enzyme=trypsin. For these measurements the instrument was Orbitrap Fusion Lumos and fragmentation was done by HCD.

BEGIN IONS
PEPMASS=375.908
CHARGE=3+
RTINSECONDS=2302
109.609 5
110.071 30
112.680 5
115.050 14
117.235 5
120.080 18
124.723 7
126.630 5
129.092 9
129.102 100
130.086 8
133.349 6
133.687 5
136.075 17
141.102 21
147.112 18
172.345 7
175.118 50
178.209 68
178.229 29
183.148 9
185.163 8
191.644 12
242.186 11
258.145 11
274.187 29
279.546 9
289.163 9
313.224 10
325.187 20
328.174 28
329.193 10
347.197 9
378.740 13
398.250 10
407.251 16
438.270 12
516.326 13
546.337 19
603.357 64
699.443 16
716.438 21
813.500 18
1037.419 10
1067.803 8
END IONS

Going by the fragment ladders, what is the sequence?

With a charge of 3+, the precursor at m/z 375.908 amounts to 1124.702 Da as a neutral molecule.

Series: y; read from: C-terminus; start: water plus a proton (19.018):
y1 175.118: +156.100 = R
y2 274.187: +99.069 = V
y? 516.326: +242.139 = tentatively E + L/I, or K + N, order unknown
y? 603.357: +87.031 = S
y? 716.438: +113.081 = L/I
y? 813.500: +97.062 = P
Spacing between the final y ion and MH+: 312.21 = possibly R + R

b ions, from the N-terminus, starting at a proton (1.007):
b2 242.186: +241.179 = tentatively K + L/I, order unknown
b3 313.224: +71.038 = A

Sequence with mass gaps: <gap 241.179>APLS<gap 242.139>VR. Mass does not tell L from I, so L stands for either.

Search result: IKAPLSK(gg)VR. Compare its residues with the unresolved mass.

Gap 241.179 -> IK (241.179)
Gap 242.139 -> K(gg) (242.138)
Whole peptide: calculated 1124.703 Da, measured 1124.702.

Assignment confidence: 0.99
Assigned peaks: y1 175.118, y2 274.187, y3 516.326, y4 603.357, y5 716.438, y6 813.500, y6^2 407.251, b2 242.186, b3 313.224, y6-18^2 398.250